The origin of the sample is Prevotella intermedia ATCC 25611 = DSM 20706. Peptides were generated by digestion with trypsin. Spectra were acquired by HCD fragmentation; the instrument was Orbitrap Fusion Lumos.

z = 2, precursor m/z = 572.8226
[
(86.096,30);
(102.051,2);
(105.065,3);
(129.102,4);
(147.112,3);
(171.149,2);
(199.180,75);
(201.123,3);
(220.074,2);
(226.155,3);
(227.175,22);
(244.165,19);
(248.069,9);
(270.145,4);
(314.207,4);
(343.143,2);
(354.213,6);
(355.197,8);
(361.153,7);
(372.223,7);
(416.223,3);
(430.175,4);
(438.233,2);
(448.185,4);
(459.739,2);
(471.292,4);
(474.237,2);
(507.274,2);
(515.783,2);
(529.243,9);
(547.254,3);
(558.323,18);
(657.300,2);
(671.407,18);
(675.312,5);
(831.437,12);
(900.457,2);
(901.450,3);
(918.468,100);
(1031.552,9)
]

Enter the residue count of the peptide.
It contains 10 residues.

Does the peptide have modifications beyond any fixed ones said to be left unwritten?
Yep: carbamidomethylation on C4.

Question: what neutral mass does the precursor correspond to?
Multiplying (m/z − 1.00728) by 2 gives a neutral mass of 1143.631 Da.

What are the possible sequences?
IISC[Carbamidomethyl]LSVQPK
Confidence: 0.99

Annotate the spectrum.
y8 918.468, a2 199.180, Imm-L/I 86.096, b2 227.175, y2 244.165, y6 671.407, y5 558.323, y7 831.437, y9 1031.552, int SC[Carbamidomethyl] 248.069, y3-17 355.197, int ISC[Carbamidomethyl] 361.153, y3 372.223, y3-18 354.213, y4 471.292, y1-18 129.102, b3 314.207, int SC[Carbamidomethyl]LS 448.185, int IS 201.123, y2-18 226.155, y7(2+) 416.223, y8-17 901.450, y1 147.112, int ISC[Carbamidomethyl]-18 343.143, b4 474.237, int SC[Carbamidomethyl]-28 220.074, y8-18 900.457, y8(2+) 459.739, y9-18(2+) 507.274

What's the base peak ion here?
Ion: y8. m/z: 918.468. Corresponds to the last 8 residues (SCLSVQPK), charge 1+.